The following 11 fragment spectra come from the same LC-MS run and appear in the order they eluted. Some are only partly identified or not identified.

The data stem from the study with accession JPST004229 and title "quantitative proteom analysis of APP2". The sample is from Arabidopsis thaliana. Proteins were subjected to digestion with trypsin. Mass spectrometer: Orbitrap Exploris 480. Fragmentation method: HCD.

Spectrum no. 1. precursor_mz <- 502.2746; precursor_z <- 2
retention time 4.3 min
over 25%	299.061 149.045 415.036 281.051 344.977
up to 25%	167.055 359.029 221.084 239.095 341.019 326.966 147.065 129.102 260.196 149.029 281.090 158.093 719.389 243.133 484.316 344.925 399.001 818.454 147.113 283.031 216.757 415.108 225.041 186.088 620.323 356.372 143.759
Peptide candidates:
- NAVVSEEKK (prob. 90%)
Fragment annotation: 129.102 = y1-H2O, 158.093 = a2, 719.389 = y6, 818.454 = y7, 147.113 = y1, 186.088 = b2, 620.323 = y5

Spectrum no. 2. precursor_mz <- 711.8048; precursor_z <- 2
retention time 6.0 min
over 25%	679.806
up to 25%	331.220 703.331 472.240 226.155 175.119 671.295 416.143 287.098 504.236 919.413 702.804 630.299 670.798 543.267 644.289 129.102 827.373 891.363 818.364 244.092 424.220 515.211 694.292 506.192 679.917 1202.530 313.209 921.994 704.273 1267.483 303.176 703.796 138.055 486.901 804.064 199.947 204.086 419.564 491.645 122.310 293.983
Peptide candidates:
- (ac)-SGGGDVNM(ox)SGGDRR (prob. 90%)
Fragment annotation: 679.806 = precursor-CH4SO^2, 331.220 = y2, 472.240 = y9-CH4SO^2, 175.119 = y1, 416.143 = b5, 287.098 = internal GGGD, 504.236 = y9^2, 702.804 = precursor-H2O^2, 630.299 = y6-NH3, 543.267 = y5-NH3, 891.363 = y8-NH3, 244.092 = b3, 515.211 = b6, 313.209 = y2-H2O

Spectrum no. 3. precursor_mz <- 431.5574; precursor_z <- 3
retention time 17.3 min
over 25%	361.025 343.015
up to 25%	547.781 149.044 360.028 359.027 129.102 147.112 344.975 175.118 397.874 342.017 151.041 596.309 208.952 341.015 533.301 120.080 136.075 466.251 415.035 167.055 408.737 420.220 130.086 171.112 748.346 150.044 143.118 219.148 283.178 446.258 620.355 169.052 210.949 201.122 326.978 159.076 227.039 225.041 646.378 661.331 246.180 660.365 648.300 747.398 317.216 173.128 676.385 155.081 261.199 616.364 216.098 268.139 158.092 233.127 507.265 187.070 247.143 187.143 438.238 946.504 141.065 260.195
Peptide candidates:
- TPYDRPTTSVR (prob. 90%)
Fragment annotation: 547.781 = y9^2, 175.118 = y1, 397.874 = y10^3, 596.309 = y10^2, 136.075 = immonium Y, 466.251 = y8^2, 408.737 = y7^2, 171.112 = a2, 660.365 = y6, 158.092 = y1-NH3

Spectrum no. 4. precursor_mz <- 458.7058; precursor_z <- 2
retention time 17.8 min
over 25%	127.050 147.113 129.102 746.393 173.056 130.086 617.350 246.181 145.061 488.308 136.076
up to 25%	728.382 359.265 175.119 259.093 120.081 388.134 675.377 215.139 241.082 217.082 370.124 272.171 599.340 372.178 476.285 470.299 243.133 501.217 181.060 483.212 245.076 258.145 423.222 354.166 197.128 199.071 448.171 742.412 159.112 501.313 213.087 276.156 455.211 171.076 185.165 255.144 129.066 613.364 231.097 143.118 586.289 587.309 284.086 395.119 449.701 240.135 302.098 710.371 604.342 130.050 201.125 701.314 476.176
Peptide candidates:
- QSDYFEK (prob. 98%)
Fragment annotation: 147.113 = y1, 129.102 = y1-H2O, 130.086 = y1-NH3, 136.076 = immonium Y, 120.081 = immonium F, 258.145 = y2-H2O, 423.222 = y3, 199.071 = b2-NH3, 276.156 = y2, 586.289 = y4, 449.701 = precursor-H2O^2, 701.314 = y5, 476.176 = b4-H2O

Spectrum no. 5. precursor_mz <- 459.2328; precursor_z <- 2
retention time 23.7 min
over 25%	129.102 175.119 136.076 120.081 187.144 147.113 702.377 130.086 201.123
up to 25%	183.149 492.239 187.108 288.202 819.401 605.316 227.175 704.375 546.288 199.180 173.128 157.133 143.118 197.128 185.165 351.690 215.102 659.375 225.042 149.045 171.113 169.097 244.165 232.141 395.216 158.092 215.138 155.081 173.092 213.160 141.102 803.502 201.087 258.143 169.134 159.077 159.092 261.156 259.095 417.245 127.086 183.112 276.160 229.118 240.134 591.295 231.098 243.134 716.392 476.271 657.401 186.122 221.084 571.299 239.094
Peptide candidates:
- EEIEELR (prob. 80%)
- EELEEIR (prob. 10%)
Fragment annotation, assuming the first: 175.119 = y1, 288.202 = y2, 546.288 = y4, 659.375 = y5, 158.092 = y1-NH3, 259.095 = b2, 417.245 = y3, 231.098 = a2

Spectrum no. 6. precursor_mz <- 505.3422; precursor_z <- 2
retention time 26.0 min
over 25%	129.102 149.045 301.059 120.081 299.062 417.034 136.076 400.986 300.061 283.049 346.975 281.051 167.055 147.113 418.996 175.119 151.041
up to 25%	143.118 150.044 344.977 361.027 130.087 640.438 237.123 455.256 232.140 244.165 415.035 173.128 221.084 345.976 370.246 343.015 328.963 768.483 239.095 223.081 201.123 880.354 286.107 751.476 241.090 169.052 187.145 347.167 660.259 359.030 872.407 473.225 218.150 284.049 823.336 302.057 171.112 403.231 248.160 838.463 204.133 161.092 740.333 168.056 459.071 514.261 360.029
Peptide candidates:
- LKQPIVIAK (prob. 90%)
Fragment annotation: 129.102 = y1-H2O, 147.113 = y1, 130.087 = y1-NH3, 640.438 = y6, 370.246 = b3, 768.483 = y7, 201.123 = y2-NH3, 751.476 = y7-NH3, 218.150 = y2

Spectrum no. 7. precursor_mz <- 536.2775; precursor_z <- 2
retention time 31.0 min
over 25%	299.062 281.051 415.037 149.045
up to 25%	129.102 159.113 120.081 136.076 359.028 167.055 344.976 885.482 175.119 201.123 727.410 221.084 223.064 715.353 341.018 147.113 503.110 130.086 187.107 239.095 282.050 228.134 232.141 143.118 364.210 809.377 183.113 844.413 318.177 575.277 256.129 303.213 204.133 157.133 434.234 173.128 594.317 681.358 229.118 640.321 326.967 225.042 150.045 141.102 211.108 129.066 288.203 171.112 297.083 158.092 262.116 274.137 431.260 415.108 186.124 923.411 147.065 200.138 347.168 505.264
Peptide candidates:
- LNYSYLNGK (prob. 90%)
Fragment annotation: 129.102 = y1-H2O, 136.076 = immonium Y, 147.113 = y1, 130.086 = y1-NH3, 187.107 = y2-NH3, 228.134 = b2, 844.413 = y7, 318.177 = y3, 204.133 = y2, 594.317 = y5, 681.358 = y6, 211.108 = b2-NH3, 431.260 = y4, 186.124 = y2-H2O, 200.138 = a2

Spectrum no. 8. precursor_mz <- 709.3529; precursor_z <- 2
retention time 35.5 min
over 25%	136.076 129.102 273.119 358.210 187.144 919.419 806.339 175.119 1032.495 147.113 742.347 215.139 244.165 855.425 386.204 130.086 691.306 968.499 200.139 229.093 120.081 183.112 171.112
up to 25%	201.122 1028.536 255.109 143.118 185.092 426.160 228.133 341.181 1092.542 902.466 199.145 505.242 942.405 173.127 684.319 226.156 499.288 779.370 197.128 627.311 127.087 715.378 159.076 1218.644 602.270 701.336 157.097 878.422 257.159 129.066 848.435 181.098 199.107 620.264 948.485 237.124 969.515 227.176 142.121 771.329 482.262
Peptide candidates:
- ASNILLDADM(ox)NPK (prob. 99%)
Fragment annotation: 129.102 = y1-H2O, 273.119 = b3, 358.210 = y3, 919.419 = y8, 806.339 = y7, 1032.495 = y9, 147.113 = y1, 244.165 = y2, 855.425 = y8-CH4SO, 386.204 = b4, 130.086 = y1-NH3, 691.306 = y6, 968.499 = y9-CH4SO, 255.109 = b3-H2O, 341.181 = y3-NH3, 505.242 = y4, 226.156 = y2-H2O, 499.288 = b5, 627.311 = y6-CH4SO, 159.076 = b2, 620.264 = y5, 482.262 = b5-NH3

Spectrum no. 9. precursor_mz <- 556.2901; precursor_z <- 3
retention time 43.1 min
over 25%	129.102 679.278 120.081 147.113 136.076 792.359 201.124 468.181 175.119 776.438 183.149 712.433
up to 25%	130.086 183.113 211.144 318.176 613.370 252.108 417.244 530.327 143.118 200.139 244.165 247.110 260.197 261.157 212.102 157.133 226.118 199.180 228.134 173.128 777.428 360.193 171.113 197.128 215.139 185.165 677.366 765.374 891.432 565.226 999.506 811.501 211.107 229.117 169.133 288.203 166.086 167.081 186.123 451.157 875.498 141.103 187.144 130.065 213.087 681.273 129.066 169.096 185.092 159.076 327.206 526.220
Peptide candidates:
- NHTDPNIVVM(ox)LVGNK (prob. 99%)
Fragment annotation: 129.102 = y1-H2O, 679.278 = b6, 147.113 = y1, 792.359 = b7, 468.181 = b4, 776.438 = y7, 712.433 = y7-CH4SO, 130.086 = y1-NH3, 318.176 = y3, 252.108 = b2, 417.244 = y4, 530.327 = y5, 261.157 = y2, 360.193 = internal VM(ox)L, 677.366 = y6, 891.432 = b8, 565.226 = b5, 811.501 = y8-CH4SO, 451.157 = b4-NH3, 875.498 = y8

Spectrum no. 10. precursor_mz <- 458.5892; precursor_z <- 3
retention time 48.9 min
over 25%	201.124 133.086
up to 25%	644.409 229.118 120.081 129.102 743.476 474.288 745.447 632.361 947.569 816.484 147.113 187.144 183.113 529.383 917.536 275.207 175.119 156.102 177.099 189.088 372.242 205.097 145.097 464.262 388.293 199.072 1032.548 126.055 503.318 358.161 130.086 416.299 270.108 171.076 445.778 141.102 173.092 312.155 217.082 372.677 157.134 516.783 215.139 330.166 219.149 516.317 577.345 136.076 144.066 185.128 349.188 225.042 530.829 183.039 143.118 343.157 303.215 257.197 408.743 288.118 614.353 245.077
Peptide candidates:
- DILDTAIEDIKK (prob. 99%)
Fragment annotation: 201.124 = a2, 229.118 = b2, 129.102 = y1-H2O, 745.447 = y6, 632.361 = y5, 816.484 = y7, 147.113 = y1, 917.536 = y8, 275.207 = y2, 189.088 = internal DT-CO, 145.097 = internal TA-CO, 388.293 = y3, 199.072 = internal DT-H2O, 1032.548 = y9, 503.318 = y4, 358.161 = internal IED, 130.086 = y1-NH3, 270.108 = internal DTA-H2O, 173.092 = internal TA, 312.155 = internal LDT-H2O, 217.082 = internal DT, 157.134 = internal AI-CO, 516.783 = y9^2, 330.166 = internal LDT, 185.128 = internal AI, 257.197 = y2-H2O, 408.743 = y7^2, 288.118 = internal DTA, 614.353 = y5-H2O, 245.077 = internal ED

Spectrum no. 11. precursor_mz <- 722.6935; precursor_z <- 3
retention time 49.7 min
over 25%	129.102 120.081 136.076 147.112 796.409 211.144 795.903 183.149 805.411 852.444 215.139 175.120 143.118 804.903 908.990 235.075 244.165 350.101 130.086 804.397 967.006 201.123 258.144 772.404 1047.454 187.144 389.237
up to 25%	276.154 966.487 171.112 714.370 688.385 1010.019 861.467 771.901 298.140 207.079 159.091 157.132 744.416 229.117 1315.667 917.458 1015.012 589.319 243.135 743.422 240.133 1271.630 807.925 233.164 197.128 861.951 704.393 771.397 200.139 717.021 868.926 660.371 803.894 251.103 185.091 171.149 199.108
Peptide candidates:
- M(ox)SDLIYRPEEEVVAELEK (prob. 99%)
Fragment annotation: 129.102 = y1-H2O, 136.076 = immonium Y, 147.112 = y1, 796.409 = y13^2 13C, 795.903 = y13^2, 852.444 = y14^2, 908.990 = y15^2, 235.075 = b2, 350.101 = b3, 130.086 = y1-NH3, 258.144 = y2-H2O, 389.237 = y3, 276.154 = y2, 966.487 = y16^2, 714.370 = y12^2, 688.385 = y6, 1010.019 = y17^2, 207.079 = a2, 589.319 = y5, 1271.630 = y11, 717.021 = precursor-NH3^3